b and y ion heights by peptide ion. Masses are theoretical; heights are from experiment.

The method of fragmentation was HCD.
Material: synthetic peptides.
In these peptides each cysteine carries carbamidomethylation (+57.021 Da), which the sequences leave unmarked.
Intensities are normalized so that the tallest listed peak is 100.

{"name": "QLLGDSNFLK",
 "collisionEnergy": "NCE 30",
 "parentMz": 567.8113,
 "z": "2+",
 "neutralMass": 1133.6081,
 "msms": [[147.113, 41, "y1"], [242.150, 24, "b2"], [260.197, 11, "y2"], [355.234, 8, "b3"], [407.265, 3, "y3"], [447.240, 10, "y8++"], [521.308, 2, "y4"], [608.340, 26, "y5"], [723.367, 19, "y6"], [780.389, 100, "y7"], [893.473, 70, "y8"], [1006.557, 3, "y9"]]}

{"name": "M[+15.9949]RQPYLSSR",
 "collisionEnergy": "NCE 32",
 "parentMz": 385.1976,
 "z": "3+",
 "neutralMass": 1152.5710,
 "msms": [[152.576, 1, "b2++"], [175.119, 19, "y1"], [216.605, 13, "b3++"], [231.637, 1, "y4++"], [262.151, 8, "y2"], [265.131, 3, "b4++"], [304.144, 13, "b2"], [346.663, 1, "b5++"], [349.183, 62, "y3"], [361.695, 1, "y6++"], [432.202, 100, "b3"], [462.267, 80, "y4"], [503.775, 2, "y8++"], [529.255, 2, "b4"], [625.330, 14, "y5"], [692.318, 11, "b5"], [722.383, 3, "y6"], [805.403, 1, "b6"]]}

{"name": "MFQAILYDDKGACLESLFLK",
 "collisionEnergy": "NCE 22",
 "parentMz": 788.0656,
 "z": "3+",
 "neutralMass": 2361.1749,
 "msms": [[147.113, 4, "y1"], [279.116, 11, "b2"], [407.175, 21, "b3"], [478.212, 27, "b4"], [591.296, 26, "b5"], [607.381, 3, "y5"], [690.863, 3, "y12++"], [704.380, 15, "b6"], [736.424, 3, "y6"], [748.377, 19, "y13++"], [757.344, 3, "b13++"], [829.908, 79, "y14++"], [886.450, 100, "y15++"], [942.992, 59, "y16++"], [978.511, 63, "y17++"], [1009.539, 4, "y8"], [1042.540, 52, "y18++"], [1116.074, 13, "y19++"]]}

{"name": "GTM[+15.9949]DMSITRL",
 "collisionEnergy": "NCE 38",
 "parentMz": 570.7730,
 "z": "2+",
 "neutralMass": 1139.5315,
 "msms": [[132.102, 4, "y1"], [159.076, 9, "b2"], [288.203, 12, "y2"], [306.112, 4, "b3"], [389.251, 34, "y3"], [421.139, 7, "b4"], [502.335, 29, "y4"], [589.367, 100, "y5"], [720.407, 65, "y6"], [835.434, 74, "y7"], [982.470, 5, "y8"]]}

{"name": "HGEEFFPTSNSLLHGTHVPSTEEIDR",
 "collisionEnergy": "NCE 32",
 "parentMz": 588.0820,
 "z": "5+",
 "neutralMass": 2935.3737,
 "msms": [[175.119, 24, "y1"], [195.088, 10, "b2"], [290.146, 4, "y2"], [324.130, 9, "b3"], [403.230, 7, "y3"], [453.173, 36, "b4"], [473.727, 39, "y8++"], [493.239, 2, "y13+++"], [532.273, 12, "y4"], [600.241, 100, "b5"], [661.315, 8, "y5"], [664.664, 4, "y18+++"], [670.826, 2, "y12++"], [698.347, 4, "y19+++"], [730.346, 2, "b13++"], [730.698, 16, "y20+++"], [739.355, 10, "y13++"], [747.310, 24, "b6"], [762.363, 11, "y6"], [795.897, 4, "y14++"], [849.395, 15, "y7"], [852.439, 4, "y15++"], [895.955, 4, "y16++"], [921.428, 2, "b25+++"], [946.440, 83, "b17++"], [946.448, 83, "y8"], [952.977, 3, "y17++"], [996.493, 10, "y18++"], [1045.516, 5, "y9"], [1047.016, 8, "y19++"], [1182.575, 3, "y10"], [1340.644, 4, "y12"], [1477.703, 2, "y13"]]}

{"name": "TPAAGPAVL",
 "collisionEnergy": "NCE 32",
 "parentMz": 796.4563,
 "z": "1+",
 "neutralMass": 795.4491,
 "msms": [[199.108, 25, "b2"], [231.170, 39, "y2"], [270.145, 43, "b3"], [341.182, 40, "b4"], [398.203, 50, "b5"], [399.260, 100, "y4"], [456.282, 42, "y5"], [527.319, 15, "y6"], [566.293, 58, "b7"], [665.362, 61, "b8"], [695.409, 27, "y8"]]}